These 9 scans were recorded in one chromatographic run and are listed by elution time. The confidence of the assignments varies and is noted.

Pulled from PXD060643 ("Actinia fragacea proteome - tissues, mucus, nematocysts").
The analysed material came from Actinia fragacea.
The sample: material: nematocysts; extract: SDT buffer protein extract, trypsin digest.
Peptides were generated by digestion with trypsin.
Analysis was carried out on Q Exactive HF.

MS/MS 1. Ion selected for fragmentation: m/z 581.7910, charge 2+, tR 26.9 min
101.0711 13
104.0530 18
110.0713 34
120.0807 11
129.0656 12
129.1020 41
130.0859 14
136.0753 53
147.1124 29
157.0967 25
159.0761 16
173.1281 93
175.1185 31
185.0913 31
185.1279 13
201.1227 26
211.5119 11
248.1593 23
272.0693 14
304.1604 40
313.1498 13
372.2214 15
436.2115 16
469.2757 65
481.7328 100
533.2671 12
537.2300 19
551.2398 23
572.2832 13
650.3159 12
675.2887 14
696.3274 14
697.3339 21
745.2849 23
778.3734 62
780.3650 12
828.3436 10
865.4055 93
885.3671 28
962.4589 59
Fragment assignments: y1+ +K (147.1124); y4+ +PGA (372.2214); y5+ +P (469.2757); y1-H2O+ (129.1020); y1-NH3+ (130.0859); y2-NH3+ (201.1227); b2-NH3+ (272.0693); b5-H2O+ (675.2887); a1+ (101.0711); prec-H2O++ (572.2832); immonium Y (136.0753)
Sequence: QC[Carbamidomethyl]YQLPPGAK as its M+1 isotope - probable
Monoisotopic mass: 1160.5648 Da
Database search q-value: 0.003

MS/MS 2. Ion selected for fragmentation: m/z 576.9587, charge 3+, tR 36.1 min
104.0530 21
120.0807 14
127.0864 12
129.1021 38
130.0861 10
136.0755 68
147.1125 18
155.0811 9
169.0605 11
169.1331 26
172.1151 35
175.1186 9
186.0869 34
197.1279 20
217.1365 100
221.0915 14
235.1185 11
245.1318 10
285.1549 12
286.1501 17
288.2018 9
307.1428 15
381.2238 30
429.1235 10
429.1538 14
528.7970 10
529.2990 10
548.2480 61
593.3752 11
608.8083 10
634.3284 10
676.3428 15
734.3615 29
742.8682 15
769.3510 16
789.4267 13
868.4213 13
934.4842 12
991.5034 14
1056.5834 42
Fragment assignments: y1+ +K (147.1125); y2+ +C[Carbamidomethyl] (307.1428); y5+ +P[Oxidation]GA (548.2480); y6+ +K (676.3428); y7+ +I (789.4267); y10+ +PGI (1056.5834); y10++ (528.7970); y11++ +C[Carbamidomethyl] (608.8083); y14++ +GPN (742.8682); b2+ +MI (245.1318); y1-H2O+ (129.1021); y1-NH3+ (130.0861); y14-NH3++ (734.3615); a2+ (217.1365); int. GP-CO (127.0864); int. GP (155.0811); int. GPNC[Carbamidomethyl] (429.1538); immonium M (104.0530); y10++ 13C (529.2990)
Sequence: MIGPNC[Carbamidomethyl]PGIIKP[Oxidation]GAC[Carbamidomethyl]K - favoured

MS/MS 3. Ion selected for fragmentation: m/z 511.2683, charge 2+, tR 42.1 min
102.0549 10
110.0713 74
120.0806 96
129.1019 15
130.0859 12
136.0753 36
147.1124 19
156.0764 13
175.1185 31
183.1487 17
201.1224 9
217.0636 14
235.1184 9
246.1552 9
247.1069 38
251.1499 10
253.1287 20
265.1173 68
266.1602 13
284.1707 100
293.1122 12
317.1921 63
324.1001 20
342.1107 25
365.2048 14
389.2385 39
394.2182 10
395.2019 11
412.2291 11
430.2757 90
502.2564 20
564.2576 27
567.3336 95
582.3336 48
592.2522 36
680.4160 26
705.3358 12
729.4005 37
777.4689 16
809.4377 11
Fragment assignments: y1+ +R (175.1185); y2+ +A (246.1552); y3+ +A (317.1921); y4+ +I (430.2757); y5+ +H (567.3336); y5++ (284.1707); y6+ +L (680.4160); y7+ +P (777.4689); y7++ (389.2385); b3+ +C[Pyro-carbamidomethyl]TP (342.1107); b5+ +LH (592.2522); b6+ +I (705.3358); b3-H2O+ (324.1001); a2+ (217.0636); a5+ (564.2576); prec-H2O++ (502.2564); int. LH (251.1499); immonium H (110.0713)
Sequence: C[Pyro-carbamidomethyl]TPLHIAAR - favoured

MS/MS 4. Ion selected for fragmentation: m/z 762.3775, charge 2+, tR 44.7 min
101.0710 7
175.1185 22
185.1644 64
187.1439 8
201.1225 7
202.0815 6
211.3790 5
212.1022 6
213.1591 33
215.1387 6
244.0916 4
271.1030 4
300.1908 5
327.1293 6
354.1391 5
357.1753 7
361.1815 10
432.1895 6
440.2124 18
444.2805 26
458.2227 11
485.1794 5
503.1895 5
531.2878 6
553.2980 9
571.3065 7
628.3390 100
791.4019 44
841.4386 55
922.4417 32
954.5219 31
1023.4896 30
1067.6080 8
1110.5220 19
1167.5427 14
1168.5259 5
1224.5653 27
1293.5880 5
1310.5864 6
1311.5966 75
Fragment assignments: y1+ +R (175.1185); y3+ +AD (361.1815); y5+ +GI (531.2878); y6+ +P (628.3390); y7+ +Y (791.4019); y8+ +M (922.4417); y9+ +T (1023.4896); y10+ +S (1110.5220); y11+ +G (1167.5427); y12+ +G (1224.5653); y13+ +S (1311.5966); b2+ +VL (213.1591); b3+ +S (300.1908); y13-H2O+ (1293.5880); a2+ (185.1644); int. LS (201.1225); int. SGG (202.0815); int. GIAD (357.1753)
Sequence: VLSGGSTMYPGIADR - secure
Monoisotopic mass: 1522.7450 Da
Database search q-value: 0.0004
Specificity: one end was not made by the enzyme

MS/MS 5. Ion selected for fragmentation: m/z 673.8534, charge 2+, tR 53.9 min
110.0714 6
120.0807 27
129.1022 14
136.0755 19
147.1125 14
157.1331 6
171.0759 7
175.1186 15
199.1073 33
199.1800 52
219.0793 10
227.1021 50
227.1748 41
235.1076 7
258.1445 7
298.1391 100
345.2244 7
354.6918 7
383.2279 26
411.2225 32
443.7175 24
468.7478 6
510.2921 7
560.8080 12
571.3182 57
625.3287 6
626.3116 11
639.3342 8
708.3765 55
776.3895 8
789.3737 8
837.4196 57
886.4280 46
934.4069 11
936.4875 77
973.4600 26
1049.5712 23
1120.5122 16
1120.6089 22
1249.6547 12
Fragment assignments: y1+ +R (175.1186); y3+ +AV (345.2244); y5+ +PE (571.3182); y6+ +H (708.3765); y6++ (354.6918); y7+ +E (837.4196); y8+ +V (936.4875); y8++ (468.7478); y9+ +I (1049.5712); y10+ +A (1120.6089); y10++ (560.8080); y11+ +E (1249.6547); y11++ (625.3287); b2+ +PE (227.1021); b3+ +A (298.1391); b4+ +I (411.2225); b5+ +V (510.2921); b6+ +E (639.3342); b7+ +H (776.3895); a2+ (199.1073); a4+ (383.2279); immonium H (110.0714)
Sequence: PEAIVEHPEAVR - secure
Monoisotopic mass: 1345.6990 Da
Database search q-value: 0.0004
Specificity: one end was not made by the enzyme

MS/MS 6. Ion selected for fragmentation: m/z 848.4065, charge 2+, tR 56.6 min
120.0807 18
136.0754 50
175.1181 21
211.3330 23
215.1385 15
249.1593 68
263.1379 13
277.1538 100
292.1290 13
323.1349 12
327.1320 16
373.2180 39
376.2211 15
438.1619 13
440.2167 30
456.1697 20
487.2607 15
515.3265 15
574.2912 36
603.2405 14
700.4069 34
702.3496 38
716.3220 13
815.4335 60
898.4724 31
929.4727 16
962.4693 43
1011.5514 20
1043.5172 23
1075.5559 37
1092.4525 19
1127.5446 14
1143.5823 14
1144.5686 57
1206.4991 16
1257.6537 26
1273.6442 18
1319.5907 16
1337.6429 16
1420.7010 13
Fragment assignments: y1+ +R (175.1181); y8+ (1092.4525); y9+ +N (1206.4991); y10+ +L (1319.5907); b2+ +YL (277.1538); b3+ +V (376.2211); a2+ (249.1593); immonium Y (136.0754)
Sequence: YLVLNC[Carbamidomethyl]LEEEQER as its M+1 isotope - favoured

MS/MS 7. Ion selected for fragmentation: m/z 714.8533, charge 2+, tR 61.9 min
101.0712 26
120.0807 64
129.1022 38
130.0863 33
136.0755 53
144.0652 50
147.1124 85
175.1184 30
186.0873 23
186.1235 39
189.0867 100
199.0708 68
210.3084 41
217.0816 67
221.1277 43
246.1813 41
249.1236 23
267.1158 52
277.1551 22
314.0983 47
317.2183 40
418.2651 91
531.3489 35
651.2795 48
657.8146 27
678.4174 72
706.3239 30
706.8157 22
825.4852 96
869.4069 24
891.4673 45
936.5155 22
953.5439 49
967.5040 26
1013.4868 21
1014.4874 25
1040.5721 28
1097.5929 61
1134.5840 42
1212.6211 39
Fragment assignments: y1+ +K (147.1124); y2+ +V (246.1813); y3+ +A (317.2183); y4+ +T (418.2651); y5+ +I (531.3489); y6+ +F (678.4174); y7+ +F (825.4852); y8+ +Q (953.5439); y9+ +S (1040.5721); y10+ +G (1097.5929); y11+ +N[Deamidated] (1212.6211); b2+ +DT (217.0816); y1-H2O+ (129.1022); y1-NH3+ (130.0863); y8-NH3+ (936.5155); b2-H2O+ (199.0708); b3-H2O+ (314.0983); a2+ (189.0867); immonium Q (101.0712); immonium F (120.0807)
Sequence: DTN[Deamidated]GSQFFITAVK - secure
Monoisotopic mass: 1427.6933 Da
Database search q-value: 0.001

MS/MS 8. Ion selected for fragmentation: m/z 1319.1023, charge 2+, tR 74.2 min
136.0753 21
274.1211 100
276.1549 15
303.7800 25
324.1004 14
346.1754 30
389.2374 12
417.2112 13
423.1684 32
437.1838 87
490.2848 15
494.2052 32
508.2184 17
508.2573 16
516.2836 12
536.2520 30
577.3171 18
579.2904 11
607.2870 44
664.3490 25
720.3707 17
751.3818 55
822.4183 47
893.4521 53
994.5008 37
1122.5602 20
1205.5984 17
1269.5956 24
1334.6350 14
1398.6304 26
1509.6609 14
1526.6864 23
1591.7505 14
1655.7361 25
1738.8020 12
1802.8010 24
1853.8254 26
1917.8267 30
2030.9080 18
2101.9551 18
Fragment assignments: no ion series assigned
Sequence: no reliable match

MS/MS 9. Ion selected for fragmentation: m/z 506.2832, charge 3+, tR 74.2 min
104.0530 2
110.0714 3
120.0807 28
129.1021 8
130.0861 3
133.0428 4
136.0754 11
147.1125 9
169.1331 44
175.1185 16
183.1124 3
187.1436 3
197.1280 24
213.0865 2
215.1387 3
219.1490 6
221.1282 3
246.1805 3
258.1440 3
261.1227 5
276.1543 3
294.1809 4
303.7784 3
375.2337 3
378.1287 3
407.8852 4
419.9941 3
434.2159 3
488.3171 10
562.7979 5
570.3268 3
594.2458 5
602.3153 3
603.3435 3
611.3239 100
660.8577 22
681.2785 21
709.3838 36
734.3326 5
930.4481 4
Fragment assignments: y1+ +R (175.1185); y3+ +TV (375.2337); y4+ +L (488.3171); y5+ +D (603.3435); y10++ (562.7979); y11++ +P (611.3239); y11+++ (407.8852); y12++ +V (660.8577); y13++ +P (709.3838); b2+ +VP (197.1280); y11-H2O++ (602.3153); a2+ (169.1331); int. LT-CO (187.1436); int. LT (215.1387); int. PVP (294.1809)
Sequence: VPVPDVSVVDLTVR, carrying a sodium ion in place of a proton (+21.982 Da) at an undetermined site - probable